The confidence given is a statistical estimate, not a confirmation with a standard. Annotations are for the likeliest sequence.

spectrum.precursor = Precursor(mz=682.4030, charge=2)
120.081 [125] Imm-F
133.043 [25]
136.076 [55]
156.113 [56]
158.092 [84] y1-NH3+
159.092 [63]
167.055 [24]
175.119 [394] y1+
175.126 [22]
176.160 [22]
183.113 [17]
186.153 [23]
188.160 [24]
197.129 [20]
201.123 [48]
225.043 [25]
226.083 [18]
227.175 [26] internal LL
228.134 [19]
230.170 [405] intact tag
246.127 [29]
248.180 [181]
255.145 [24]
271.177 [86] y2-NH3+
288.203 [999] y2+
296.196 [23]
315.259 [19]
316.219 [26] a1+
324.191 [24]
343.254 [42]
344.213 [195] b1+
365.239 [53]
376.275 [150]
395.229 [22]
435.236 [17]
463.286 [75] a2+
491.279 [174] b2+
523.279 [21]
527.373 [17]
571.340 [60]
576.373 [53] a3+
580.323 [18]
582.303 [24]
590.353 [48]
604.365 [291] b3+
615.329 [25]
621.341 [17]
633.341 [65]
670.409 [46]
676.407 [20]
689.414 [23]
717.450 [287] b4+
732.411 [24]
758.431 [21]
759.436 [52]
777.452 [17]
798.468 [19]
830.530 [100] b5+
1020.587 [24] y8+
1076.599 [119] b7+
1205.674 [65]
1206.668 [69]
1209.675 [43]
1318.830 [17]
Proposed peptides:
* [TMT6plex]-NFLLIMDIR 0.99
Calculated mass: 1362.7896 Da | Mass error: +1.3 ppm | Backbone bonds with an ion: 7 of 8 | Stretches of unproven order: M6-D7

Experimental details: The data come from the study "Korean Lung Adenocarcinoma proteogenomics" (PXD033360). Taxonomy: Homo sapiens. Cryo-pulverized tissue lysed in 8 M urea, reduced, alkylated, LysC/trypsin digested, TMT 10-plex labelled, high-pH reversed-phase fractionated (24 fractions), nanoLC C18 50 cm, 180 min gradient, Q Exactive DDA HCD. Recorded for this sample: material: lung tissue; clinical group: never-smoker lung adenocarcinoma without EGFR or ALK alteration; extract: tryptic peptides, high-pH reversed-phase fraction, global proteome; fraction: 4. Digestion enzyme: trypsin. Instrument: Q Exactive; fragmentation: HCD.